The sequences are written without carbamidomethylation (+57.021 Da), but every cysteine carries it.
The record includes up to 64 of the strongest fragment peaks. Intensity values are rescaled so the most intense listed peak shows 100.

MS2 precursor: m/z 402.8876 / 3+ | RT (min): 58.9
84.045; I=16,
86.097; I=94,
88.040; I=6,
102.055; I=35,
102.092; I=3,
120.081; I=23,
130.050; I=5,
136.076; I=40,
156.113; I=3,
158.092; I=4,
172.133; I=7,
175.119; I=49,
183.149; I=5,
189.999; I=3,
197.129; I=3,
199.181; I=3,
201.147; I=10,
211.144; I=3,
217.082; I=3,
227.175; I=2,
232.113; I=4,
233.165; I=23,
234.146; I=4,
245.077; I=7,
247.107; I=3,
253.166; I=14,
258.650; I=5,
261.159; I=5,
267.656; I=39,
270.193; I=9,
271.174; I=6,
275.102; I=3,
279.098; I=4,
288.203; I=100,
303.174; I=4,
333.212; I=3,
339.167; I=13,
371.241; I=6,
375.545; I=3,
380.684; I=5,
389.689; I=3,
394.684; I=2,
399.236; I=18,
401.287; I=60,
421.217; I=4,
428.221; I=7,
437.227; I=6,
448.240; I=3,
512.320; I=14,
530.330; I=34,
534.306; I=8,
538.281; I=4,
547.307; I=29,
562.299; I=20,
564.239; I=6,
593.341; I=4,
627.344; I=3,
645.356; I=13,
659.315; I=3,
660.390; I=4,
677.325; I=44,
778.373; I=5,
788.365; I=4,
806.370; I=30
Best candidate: LREYDELLR, probability 99%
Modifications: none; Precursor mass error: +0.4 ppm; Intensity explained: 76%; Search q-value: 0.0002; Protein: Uncharacterized protein (WBGene00112426, A0A2A6CCN8)
Peak assignments:
84.045; I=16 (Imm-E-H2O),
86.097; I=94 (Imm-L/I),
88.040; I=6 (Imm-D),
102.055; I=35 (Imm-E),
102.092; I=3 (?),
120.081; I=23 (?),
130.050; I=5 (?),
136.076; I=40 (Imm-Y),
156.113; I=3 (?),
158.092; I=4 (y1-NH3),
172.133; I=7 (?),
175.119; I=49 (y1),
183.149; I=5 (?),
189.999; I=3 (?),
197.129; I=3 (?),
199.181; I=3 (internal-LL-CO),
201.147; I=10 (y3^2),
211.144; I=3 (?),
217.082; I=3 (internal-DE-CO),
227.175; I=2 (internal-LL),
232.113; I=4 (?),
233.165; I=23 (?),
234.146; I=4 (?),
245.077; I=7 (internal-DE),
247.107; I=3 (?),
253.166; I=14 (b2-NH3),
258.650; I=5 (?),
261.159; I=5 (?),
267.656; I=39 (?),
270.193; I=9 (b2),
271.174; I=6 (y2-NH3),
275.102; I=3 (?),
279.098; I=4 (internal-YD),
288.203; I=100 (y2),
303.174; I=4 (?),
333.212; I=3 (?),
339.167; I=13 (b5^2),
371.241; I=6 (a3),
375.545; I=3 (?),
380.684; I=5 (?),
389.689; I=3 (?),
394.684; I=2 (b6-H2O^2),
399.236; I=18 (b3),
401.287; I=60 (y3),
421.217; I=4 (?),
428.221; I=7 (?),
437.227; I=6 (?),
448.240; I=3 (?),
512.320; I=14 (y4-H2O),
530.330; I=34 (y4),
534.306; I=8 (a4),
538.281; I=4 (y8-H2O^2),
547.307; I=29 (?),
562.299; I=20 (b4),
564.239; I=6 (internal-REYD),
593.341; I=4 (?),
627.344; I=3 (y5-H2O),
645.356; I=13 (y5),
659.315; I=3 (b5-H2O),
660.390; I=4 (?),
677.325; I=44 (b5),
778.373; I=5 (a6),
788.365; I=4 (b6-H2O),
806.370; I=30 (b6)

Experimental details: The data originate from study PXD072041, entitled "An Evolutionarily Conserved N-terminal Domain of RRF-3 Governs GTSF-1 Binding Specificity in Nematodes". Species in the dataset: Caenorhabditis briggsae and Pristionchus pacificus. Conditions of this sample: material: whole animals (gravid adults); genotype: wild type; treatment: IgG control (rabbit IgG); time: adult; extract: immunoprecipitation. The protease here was trypsin. Tandem mass spectra were obtained on Q Exactive Plus by means of HCD fragmentation.